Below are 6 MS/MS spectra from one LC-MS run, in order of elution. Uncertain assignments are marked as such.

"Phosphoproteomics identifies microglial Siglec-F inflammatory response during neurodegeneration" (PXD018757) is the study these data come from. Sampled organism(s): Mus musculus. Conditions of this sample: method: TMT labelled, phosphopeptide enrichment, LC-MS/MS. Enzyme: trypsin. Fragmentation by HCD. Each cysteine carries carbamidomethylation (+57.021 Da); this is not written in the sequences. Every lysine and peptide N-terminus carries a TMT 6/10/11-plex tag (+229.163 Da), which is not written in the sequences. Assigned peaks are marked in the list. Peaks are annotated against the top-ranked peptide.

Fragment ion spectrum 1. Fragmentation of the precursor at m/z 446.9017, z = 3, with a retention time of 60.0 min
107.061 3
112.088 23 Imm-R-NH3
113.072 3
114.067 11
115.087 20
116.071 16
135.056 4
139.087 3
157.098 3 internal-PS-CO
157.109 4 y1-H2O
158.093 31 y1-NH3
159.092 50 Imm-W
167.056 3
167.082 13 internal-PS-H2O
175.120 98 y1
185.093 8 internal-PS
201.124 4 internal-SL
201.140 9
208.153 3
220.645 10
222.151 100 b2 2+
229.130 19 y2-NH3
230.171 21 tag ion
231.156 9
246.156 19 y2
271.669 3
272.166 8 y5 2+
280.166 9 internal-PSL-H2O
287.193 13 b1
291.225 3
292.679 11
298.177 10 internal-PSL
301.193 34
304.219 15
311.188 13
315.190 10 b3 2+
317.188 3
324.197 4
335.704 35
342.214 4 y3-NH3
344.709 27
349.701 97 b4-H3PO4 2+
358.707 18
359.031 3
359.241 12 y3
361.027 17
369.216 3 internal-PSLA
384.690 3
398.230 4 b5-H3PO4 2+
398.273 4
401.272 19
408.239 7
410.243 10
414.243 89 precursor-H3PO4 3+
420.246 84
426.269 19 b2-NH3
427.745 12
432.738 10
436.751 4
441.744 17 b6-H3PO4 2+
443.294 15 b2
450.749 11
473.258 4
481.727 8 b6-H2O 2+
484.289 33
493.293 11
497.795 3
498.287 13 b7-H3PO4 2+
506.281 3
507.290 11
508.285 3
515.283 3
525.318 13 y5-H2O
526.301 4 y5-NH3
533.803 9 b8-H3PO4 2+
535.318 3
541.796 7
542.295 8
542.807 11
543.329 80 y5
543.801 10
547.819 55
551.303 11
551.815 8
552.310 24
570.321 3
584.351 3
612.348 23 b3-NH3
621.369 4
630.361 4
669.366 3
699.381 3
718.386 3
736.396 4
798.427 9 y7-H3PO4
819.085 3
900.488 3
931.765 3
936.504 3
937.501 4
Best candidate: GRWS(ph)PSLAR (0.99)
Molecular formula: C53[13C]4H93N17[15N]O17P
Matched intensity: 55%
Bonds covered: 7 of 8
Protein's organism: Mus musculus
Order not fixed by the main ion series: P5-S6

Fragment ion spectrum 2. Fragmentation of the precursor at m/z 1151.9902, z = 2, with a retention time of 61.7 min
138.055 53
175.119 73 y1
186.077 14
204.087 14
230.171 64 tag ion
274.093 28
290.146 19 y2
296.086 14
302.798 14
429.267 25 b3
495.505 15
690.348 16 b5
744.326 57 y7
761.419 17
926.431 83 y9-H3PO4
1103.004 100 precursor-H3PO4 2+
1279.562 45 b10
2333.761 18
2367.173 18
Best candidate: AGATCVSQCDLS(ph)PGNGEDR (0.90)
Molecular formula: C84[13C]4H145N27[15N]O38PS2
Matched intensity: 70%
Bonds covered: 6 of 18
Protein's organism: Mus musculus
Order not fixed by the main ion series: A1-A3, T4-C5, V6-D10, L11-S12, P13-E17

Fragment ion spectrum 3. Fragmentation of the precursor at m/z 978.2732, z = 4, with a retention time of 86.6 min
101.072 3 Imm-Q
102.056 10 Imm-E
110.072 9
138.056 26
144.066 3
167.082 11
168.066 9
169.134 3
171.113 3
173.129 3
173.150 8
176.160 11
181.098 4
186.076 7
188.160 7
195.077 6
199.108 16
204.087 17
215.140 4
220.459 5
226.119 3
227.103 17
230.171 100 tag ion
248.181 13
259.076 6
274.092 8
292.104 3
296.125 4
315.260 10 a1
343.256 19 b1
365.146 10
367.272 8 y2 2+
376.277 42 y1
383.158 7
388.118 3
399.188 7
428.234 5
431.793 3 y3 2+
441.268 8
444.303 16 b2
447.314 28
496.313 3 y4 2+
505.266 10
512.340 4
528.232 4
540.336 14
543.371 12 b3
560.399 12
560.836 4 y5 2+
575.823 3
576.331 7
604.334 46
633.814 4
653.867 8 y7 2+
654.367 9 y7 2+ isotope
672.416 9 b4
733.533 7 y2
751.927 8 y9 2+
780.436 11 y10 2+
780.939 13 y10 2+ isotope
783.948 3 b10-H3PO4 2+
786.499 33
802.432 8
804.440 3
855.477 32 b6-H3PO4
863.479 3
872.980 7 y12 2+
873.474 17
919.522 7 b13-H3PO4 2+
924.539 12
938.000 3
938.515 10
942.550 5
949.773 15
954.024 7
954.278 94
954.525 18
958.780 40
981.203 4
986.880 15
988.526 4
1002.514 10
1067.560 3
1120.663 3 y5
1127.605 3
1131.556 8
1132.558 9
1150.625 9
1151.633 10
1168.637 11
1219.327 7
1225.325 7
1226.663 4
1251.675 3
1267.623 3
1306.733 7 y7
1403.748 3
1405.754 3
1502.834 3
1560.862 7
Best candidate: LTVENS(ph)PKQETGITEGQGPVGEEEEKK (0.90); alternatively LTVENSPKQET(ph)GITEGQGPVGEEEEKK (0.10)
Molecular formula: C154[13C]16H282N37[15N]4O60P
Matched intensity: 31%
Bonds covered: 13 of 26
Protein's organism: Mus musculus
Order not fixed by the main ion series: N5-E15, G16-Q17, P19-V20, G21-E22

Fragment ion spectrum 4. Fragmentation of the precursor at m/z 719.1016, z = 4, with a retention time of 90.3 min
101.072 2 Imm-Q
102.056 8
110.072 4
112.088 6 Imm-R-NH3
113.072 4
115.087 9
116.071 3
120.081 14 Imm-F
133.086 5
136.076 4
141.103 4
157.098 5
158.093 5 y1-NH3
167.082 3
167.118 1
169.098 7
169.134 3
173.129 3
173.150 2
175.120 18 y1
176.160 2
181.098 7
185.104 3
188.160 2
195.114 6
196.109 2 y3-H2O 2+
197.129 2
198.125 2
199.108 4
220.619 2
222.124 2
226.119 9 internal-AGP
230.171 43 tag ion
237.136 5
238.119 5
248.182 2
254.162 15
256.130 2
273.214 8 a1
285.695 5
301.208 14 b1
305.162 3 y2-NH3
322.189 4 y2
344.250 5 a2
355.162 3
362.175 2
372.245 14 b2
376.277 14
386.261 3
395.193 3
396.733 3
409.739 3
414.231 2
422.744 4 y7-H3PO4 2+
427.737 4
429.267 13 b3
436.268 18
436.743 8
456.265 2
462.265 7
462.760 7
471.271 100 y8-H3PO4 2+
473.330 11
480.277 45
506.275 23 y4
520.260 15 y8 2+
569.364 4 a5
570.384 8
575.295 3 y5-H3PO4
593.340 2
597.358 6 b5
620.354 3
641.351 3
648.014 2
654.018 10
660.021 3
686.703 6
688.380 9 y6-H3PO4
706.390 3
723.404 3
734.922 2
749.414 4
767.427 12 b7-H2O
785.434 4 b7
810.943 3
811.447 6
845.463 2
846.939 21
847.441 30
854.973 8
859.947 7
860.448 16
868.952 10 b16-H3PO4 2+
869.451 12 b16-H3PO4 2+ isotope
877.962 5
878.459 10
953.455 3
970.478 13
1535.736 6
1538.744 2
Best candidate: AAGPATSPPRAQAFS(ph)DPRLS(ph)PSFR (0.45); alternatively AAGPATS(ph)PPRAQAFSDPRLS(ph)PSFR (0.40); alternatively AAGPAT(ph)SPPRAQAFSDPRLS(ph)PSFR (0.10)
Protein's organism: Mus musculus

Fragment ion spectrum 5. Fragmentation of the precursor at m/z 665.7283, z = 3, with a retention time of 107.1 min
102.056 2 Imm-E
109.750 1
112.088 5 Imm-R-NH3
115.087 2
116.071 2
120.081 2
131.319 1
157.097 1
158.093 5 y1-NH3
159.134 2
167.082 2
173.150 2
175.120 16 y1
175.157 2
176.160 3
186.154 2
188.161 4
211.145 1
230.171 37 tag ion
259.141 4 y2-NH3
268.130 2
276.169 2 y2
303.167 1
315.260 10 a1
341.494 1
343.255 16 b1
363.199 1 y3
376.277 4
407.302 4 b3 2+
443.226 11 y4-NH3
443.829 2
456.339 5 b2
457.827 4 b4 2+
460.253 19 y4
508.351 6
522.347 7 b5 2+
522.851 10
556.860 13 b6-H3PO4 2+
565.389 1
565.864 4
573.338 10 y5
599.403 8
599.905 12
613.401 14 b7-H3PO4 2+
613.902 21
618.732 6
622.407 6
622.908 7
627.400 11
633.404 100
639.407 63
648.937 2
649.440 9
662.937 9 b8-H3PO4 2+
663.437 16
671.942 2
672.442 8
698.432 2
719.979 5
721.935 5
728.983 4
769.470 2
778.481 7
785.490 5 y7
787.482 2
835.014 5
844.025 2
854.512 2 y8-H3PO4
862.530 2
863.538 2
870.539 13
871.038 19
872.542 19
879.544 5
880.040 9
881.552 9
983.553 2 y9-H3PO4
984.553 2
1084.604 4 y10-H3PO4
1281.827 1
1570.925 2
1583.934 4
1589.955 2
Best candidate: IIKTES(ph)LVIPSTR (0.99)
Molecular formula: C81[13C]8H158N19[15N]2O27P
Matched intensity: 31%
Bonds covered: 11 of 12
Protein's organism: Mus musculus
Order not fixed by the main ion series: L7-V8

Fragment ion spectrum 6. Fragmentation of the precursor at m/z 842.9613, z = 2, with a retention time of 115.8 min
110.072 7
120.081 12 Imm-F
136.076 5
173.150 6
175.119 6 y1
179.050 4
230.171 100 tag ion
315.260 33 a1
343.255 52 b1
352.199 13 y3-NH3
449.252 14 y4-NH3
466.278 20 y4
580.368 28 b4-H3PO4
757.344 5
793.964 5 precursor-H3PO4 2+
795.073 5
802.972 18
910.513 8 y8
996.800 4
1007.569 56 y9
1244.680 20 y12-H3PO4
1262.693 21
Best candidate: LPGT(ph)PPLFSPPPR (0.90)
Molecular formula: C74[13C]4H123N17[15N]O21P
Matched intensity: 83%
Bonds covered: 5 of 12
Protein's organism: Mus musculus
Order not fixed by the main ion series: P2-T4, P6-S9